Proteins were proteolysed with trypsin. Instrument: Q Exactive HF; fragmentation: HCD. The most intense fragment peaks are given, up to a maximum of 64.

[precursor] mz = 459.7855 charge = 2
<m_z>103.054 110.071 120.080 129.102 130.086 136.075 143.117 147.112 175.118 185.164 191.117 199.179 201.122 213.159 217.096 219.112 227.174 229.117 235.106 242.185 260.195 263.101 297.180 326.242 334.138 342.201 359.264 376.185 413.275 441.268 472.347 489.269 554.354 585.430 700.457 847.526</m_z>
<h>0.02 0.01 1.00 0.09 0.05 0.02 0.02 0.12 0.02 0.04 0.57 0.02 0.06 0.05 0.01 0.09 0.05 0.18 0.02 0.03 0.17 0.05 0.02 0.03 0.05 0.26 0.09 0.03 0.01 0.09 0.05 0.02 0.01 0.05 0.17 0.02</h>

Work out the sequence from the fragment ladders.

The precursor sits at m/z 459.7855 with charge 2+, so the neutral mass is 917.556 Da.

We read the y series from the C-terminus, starting from water plus a proton (19.018):
y1 147.112: +128.094 = K
y2 260.195: +113.083 = L/I
y3 359.264: +99.069 = V
y4 472.347: +113.083 = L/I
y5 585.430: +113.083 = L/I
y6 700.457: +115.027 = D
y7 847.526: +147.069 = F
How far from the last y ion to MH+? 71.04 = A

b ladder, starting at 1.007 for a proton, read from the N-terminus:
b2 219.112: +218.105 = a gap that may be A + F (this step gives no order)
b3 334.138: +115.026 = D

The peptide that matches is AFDLLVLK, with a calculated mass of 917.559 Da. These steps cannot tell L from I.

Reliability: high
Fragment annotation: 147.112 -> y1, 260.195 -> y2, 359.264 -> y3, 472.347 -> y4, 585.430 -> y5, 700.457 -> y6, 847.526 -> y7, 219.112 -> b2, 334.138 -> b3, 129.102 -> y1-H2O, 130.086 -> y1-NH3, 242.185 -> y2-H2O, 191.117 -> a2, 185.164 -> LV-CO internal, 199.179 -> LL-CO internal, 201.122 -> DL-CO internal, 213.159 -> LV internal, 227.174 -> LL internal, 229.117 -> DL internal, 235.106 -> FD-CO internal, 263.101 -> FD internal, 326.242 -> LLV internal, 342.201 -> DLL internal, 376.185 -> FDL internal, 441.268 -> DLLV internal, 489.269 -> FDLL internal, 120.080 -> immonium F